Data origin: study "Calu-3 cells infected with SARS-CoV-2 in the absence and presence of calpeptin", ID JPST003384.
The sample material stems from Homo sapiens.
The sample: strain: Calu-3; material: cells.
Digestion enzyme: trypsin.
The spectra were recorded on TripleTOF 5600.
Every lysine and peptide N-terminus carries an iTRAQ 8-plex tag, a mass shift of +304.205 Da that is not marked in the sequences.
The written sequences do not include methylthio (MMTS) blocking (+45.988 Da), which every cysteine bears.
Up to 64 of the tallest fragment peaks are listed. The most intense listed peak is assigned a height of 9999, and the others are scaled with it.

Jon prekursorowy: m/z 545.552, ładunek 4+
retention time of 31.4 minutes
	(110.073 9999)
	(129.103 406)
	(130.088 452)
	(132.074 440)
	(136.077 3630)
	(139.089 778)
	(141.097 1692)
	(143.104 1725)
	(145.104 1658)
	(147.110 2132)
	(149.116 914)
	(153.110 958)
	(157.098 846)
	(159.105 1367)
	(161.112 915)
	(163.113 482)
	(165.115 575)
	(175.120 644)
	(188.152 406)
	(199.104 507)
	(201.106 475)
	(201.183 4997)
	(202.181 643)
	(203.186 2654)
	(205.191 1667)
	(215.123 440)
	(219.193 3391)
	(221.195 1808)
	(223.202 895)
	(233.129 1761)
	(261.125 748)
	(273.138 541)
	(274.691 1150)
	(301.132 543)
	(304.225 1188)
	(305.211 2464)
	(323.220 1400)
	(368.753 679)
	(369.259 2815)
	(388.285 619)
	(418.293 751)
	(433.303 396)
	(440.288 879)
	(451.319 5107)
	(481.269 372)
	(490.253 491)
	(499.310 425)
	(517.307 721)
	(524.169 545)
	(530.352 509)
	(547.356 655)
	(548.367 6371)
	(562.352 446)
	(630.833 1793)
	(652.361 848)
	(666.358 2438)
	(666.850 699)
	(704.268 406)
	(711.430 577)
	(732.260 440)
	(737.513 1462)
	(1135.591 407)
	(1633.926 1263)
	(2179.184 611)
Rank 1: KPYCNAHYPK
Posterior probability: 99%
Modified residues: only the fixed ones
Elemental formula: C78[13C]21H155N24[15N]3O23S2
Monoisotopic mass: 2178.1846 Da
Backbone bonds with an ion: 7 of 9
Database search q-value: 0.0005
Observed mass: 2178.179 Da
Order not shown by the fragments: P2-Y3, C4-N5
Fragment annotation: 110.073: H immonium | 548.367: y2 | 451.319: y1 | 136.077: Y immonium | 369.259: b1^2 | 305.211: intact tag | 666.358: b6^2 | 630.833: b5^2 | 737.513: b1 | 274.691: y2^2 | 2179.184: prec | 711.430: y3 | 490.253: b7^3 | 732.260: int(PYCNAH) | 499.310: b3^2 | 433.303: y1-18